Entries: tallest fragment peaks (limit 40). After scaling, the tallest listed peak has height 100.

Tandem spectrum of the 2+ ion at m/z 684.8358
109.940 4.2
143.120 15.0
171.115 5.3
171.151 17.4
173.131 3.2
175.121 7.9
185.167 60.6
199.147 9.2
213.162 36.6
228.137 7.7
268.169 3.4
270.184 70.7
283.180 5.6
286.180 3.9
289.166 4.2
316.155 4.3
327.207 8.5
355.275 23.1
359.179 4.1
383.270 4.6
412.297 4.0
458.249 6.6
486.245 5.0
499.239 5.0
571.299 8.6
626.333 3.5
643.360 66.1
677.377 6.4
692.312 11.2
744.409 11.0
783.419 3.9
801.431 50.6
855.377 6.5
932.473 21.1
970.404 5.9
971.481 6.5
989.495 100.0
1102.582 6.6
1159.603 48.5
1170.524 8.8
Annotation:
  171.151 a2
  175.121 y1
  199.147 b2
  268.169 b3-H2O
  286.180 b3
  692.312 y6
  855.377 y7
  970.404 y8
  1170.524 y10
Possible peptides: {"VVSLDYPMSSDR": "fairly high"}
Modified residues: none; Chemical formula: C58H93N15O21S; Calculated mass: 1367.6391 Da; Matched intensity: 11%; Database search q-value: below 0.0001; Protein: Phenylalanine--tRNA ligase beta subunit (pheT, A0A9Q3SVY7); Location: 552-563; Protein's organism: Leuconostoc gasicomitatum; Observed mass: 1367.657 Da

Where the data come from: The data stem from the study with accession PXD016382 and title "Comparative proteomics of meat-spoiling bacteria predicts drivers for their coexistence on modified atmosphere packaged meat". Sample conditions: material: bacterial cells; medium: meat simulation medium; time: exponential growth phase. The proteins underwent trypsin digestion. Fragmentation was carried out by HCD, with Q Exactive HF-X as the instrument.